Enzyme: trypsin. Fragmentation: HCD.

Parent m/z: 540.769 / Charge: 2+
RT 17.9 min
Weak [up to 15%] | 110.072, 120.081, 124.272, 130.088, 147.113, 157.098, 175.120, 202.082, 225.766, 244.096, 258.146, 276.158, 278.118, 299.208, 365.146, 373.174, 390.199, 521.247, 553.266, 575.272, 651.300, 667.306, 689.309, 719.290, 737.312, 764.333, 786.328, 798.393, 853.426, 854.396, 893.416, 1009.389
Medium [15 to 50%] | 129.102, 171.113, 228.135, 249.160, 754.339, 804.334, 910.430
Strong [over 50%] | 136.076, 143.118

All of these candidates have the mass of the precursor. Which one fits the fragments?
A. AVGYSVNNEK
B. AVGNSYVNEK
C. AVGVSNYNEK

C: AVGVSNYNEK.

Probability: 0.99
Ion assignments: 147.113 y1+; 276.158 y2+; 390.199 y3+; 553.266 y4+; 667.306 y5+; 754.339 y6+; 910.430 y8+; 171.113 b2+; 228.135 b3+; 129.102 y1-H2O+; 130.088 y1-NH3+; 258.146 y2-H2O+; 373.174 y3-NH3+; 737.312 y6-NH3+; 143.118 a2+; 157.098 VG internal; 202.082 SN internal; 244.096 NE internal; 365.146 SNY internal; 136.076 Imm-Y